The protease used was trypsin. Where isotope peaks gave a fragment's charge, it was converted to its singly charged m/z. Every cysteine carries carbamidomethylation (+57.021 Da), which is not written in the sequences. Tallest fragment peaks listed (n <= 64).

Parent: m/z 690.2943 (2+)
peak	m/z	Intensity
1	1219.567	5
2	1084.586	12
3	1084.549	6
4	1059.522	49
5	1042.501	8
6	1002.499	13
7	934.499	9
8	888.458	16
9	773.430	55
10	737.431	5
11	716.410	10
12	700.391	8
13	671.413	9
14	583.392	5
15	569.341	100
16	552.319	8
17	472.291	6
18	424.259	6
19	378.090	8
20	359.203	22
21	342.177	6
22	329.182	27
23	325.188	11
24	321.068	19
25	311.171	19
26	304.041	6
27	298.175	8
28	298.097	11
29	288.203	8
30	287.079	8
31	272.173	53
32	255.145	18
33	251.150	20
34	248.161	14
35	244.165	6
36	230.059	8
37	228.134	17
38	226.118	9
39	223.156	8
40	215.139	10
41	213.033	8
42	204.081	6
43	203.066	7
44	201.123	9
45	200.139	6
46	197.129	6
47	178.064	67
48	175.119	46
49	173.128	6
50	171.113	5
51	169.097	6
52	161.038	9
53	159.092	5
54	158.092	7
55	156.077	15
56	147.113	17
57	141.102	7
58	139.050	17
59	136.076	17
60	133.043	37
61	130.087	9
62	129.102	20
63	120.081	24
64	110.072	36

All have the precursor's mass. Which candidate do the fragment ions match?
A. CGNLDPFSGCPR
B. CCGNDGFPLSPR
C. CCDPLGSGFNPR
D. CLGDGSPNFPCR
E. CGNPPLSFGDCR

B; CCGNDGFPLSPR. The number of matched b and y ions is 3 for A, 12 for B, 5 for C, 2 for D and 2 for E.

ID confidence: 0.99
Peak identities: y1+ = 175.119, y2+ = 272.173, y3+ = 359.203, y4+ = 472.291, y5+ = 569.341, y6+ = 716.410, y7+ = 773.430, y8+ = 888.458, y9+ = 1002.499, y10+ = 1059.522, b2+ = 321.068, b3+ = 378.090, y1-NH3+ = 158.092, y2-NH3+ = 255.145, y3-NH3+ = 342.177, y5-NH3+ = 552.319, y10-NH3+ = 1042.501, a1+ = 133.043, LS-CO internal = 173.128, LS internal = 201.123, PLS internal = 298.175, immonium F = 120.081